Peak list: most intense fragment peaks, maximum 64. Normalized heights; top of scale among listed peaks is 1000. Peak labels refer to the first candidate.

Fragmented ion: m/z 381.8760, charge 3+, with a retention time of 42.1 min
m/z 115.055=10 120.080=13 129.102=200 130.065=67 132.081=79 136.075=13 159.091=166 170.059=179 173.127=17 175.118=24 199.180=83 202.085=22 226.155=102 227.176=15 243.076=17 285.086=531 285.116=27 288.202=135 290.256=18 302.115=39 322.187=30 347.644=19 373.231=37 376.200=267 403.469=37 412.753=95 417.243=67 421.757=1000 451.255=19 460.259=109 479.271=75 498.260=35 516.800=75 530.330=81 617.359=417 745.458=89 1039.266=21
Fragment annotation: y1 (175.118); y2 (288.202); y3 (417.243); y4 (530.330); y5 (617.359); y6 (745.458); y6^2 (373.231); y7^2 (421.757); y8^2 (479.271); b2 (302.115); y7-18^2 (412.753); precursor-17^3 (376.200); internal-PK (226.155); immonium W (159.091)
Proposed sequence: WDPKSLEIR - almost certain, 99%
Modified residues: none; Elemental formula: C52H82N14O15; Monoisotopic mass: 1142.6084 Da; Explained intensity: 61%; Cleavages seen: 8 of 8; Measured neutral mass: 1142.606 Da; Residues whose order the peaks leave open: none

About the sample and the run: Sample source (organism): Homo sapiens. The sample was digested using trypsin. Peptides were fragmented with HCD.